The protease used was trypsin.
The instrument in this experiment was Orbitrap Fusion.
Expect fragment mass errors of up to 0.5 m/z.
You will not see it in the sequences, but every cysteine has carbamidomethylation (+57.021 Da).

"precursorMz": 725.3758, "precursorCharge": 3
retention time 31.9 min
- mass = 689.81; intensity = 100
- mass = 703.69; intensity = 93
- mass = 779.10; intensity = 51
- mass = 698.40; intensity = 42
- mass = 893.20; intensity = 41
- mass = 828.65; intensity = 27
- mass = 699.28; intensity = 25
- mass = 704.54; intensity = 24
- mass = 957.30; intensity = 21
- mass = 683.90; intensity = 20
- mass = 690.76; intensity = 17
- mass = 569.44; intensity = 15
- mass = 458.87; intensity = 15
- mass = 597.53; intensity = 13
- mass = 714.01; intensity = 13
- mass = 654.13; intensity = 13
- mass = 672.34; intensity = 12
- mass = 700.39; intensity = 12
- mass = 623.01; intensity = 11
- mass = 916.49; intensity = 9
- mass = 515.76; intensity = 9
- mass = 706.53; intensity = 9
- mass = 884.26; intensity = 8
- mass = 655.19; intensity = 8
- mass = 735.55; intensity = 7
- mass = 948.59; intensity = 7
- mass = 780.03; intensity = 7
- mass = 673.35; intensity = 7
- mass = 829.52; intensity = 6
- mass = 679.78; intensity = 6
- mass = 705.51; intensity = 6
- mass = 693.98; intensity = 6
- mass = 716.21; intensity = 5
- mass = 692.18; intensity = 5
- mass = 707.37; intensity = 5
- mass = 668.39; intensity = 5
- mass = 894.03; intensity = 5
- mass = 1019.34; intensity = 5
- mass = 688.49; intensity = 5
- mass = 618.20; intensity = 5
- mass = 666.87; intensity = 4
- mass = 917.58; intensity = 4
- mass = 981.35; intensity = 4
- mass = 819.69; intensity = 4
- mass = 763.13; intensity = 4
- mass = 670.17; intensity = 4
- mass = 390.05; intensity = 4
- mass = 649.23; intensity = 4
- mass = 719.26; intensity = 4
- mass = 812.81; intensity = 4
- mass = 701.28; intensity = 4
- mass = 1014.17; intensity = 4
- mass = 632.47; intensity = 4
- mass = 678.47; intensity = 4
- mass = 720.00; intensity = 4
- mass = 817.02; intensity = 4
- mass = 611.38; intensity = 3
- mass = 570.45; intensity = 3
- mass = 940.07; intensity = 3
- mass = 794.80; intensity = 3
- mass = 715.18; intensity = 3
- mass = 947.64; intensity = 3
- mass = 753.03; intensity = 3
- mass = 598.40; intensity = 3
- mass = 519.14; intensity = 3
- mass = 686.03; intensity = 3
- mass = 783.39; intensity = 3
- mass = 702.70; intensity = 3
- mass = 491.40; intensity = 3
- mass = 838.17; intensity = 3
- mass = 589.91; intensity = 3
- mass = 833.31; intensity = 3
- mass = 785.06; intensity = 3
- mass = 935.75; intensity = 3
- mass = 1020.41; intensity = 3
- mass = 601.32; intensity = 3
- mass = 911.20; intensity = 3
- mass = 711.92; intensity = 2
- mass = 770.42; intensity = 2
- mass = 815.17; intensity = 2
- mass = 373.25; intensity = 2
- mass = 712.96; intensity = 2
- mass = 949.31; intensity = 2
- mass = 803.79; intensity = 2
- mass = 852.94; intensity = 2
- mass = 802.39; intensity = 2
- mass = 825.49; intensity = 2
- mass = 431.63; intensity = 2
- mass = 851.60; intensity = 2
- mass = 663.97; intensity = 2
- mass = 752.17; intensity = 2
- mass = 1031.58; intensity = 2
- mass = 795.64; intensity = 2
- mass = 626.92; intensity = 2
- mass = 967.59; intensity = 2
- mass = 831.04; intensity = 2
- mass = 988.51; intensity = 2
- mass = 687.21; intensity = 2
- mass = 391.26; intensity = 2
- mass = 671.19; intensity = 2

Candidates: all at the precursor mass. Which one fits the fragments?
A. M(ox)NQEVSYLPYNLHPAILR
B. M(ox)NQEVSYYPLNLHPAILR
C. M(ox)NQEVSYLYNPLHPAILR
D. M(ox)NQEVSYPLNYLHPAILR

(C)

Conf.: 0.99
Peak labels: y5 = 569.44; y6 = 706.53; y8 = 916.49; y8++ = 458.87; y9++ = 515.76; y10++ = 597.53; y11++ = 654.13; y13++ = 779.10; y14++ = 828.65; y15++ = 893.20; y16++ = 957.30; b4 = 519.14; y15-H2O++ = 884.26; y5 iso1 = 570.45; y6 iso1 = 707.37; y8 iso1 = 917.58